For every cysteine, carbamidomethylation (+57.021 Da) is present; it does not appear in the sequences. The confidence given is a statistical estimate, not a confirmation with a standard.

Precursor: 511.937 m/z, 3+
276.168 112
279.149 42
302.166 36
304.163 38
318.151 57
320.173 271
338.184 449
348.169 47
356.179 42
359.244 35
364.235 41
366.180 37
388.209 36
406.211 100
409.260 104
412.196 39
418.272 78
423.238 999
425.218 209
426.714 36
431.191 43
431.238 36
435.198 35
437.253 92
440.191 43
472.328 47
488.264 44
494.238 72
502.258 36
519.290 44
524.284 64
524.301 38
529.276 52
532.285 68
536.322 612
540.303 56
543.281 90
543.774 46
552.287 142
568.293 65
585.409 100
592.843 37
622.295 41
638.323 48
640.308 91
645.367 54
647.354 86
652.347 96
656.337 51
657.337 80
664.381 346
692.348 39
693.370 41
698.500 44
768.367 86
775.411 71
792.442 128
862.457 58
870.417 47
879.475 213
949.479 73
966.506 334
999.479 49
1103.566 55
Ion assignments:
y3: 423.238
y4: 536.322
SIH internal: 338.184
y5: 664.381
y8: 966.506
SIH-H2O internal: 320.173
y7: 879.475
SIHS internal: 425.218
y9(2+): 552.287
y6: 792.442
y2: 276.168
y3-NH3: 406.211
y11(2+): 652.347
VSIH internal: 437.253
y9-H2O(2+): 543.281
y5-NH3: 647.354
y8-NH3: 949.479
y6-NH3: 775.411
b5: 568.293
b3: 318.151
a5: 540.303
y9: 1103.566
b8: 870.417
y9-NH3(2+): 543.774
HSSQ internal: 440.191
SSQQ internal: 431.191
y12-NH3(2+): 693.370
y6-NH3(2+): 388.209
b4: 431.238
Peptide matches:
* MVSIHSSQQIFTR | 99%
Theoretical neutral mass: 1532.7769 Da; Bond coverage: 10 of 12; Protein: 40S ribosomal protein S25 (F2CW48); Taxon: Hordeum vulgare

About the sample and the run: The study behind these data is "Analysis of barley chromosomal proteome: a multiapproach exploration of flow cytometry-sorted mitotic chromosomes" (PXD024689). The sample was sourced from Hordeum vulgare. Proteolytic enzyme: trypsin. Mass spectrometer used: maXis.